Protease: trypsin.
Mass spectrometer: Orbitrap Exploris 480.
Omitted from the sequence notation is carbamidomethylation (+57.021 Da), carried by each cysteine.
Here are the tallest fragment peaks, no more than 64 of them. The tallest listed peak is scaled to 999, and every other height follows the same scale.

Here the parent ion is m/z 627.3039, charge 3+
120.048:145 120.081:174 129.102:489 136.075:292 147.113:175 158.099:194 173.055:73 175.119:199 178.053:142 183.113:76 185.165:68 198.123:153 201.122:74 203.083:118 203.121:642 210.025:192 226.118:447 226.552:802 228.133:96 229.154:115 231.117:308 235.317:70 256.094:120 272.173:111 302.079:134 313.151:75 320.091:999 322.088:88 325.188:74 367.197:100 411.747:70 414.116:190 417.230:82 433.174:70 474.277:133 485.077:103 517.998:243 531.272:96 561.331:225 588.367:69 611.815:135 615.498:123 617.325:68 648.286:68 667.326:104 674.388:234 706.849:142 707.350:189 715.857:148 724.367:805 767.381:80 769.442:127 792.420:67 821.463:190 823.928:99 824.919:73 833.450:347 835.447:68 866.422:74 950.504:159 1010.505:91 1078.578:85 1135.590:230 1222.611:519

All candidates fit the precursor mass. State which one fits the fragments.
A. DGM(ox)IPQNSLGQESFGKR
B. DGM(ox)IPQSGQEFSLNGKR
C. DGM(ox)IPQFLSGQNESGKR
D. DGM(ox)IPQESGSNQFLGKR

The answer is B, DGM(ox)IPQSGQEFSLNGKR. The b and y ions that match come to 7 for A, 12 for B, 7 for C and 7 for D.

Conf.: high
Identified fragments: y1 at 175.119, y4 at 474.277, y6 at 674.388, y7 at 821.463, y8 at 950.504, y10 at 1135.590, y11 at 1222.611, y11 2+ at 611.815, y13 2+ at 724.367, b2 at 173.055, b3 at 320.091, b4 at 433.174, y9-NH3 2+ at 531.272, y12-NH3 2+ at 667.326, y13-NH3 2+ at 715.857, b3-CH4SO at 256.094, b3-H2O at 302.079, internal PQS at 313.151, imm. F at 120.081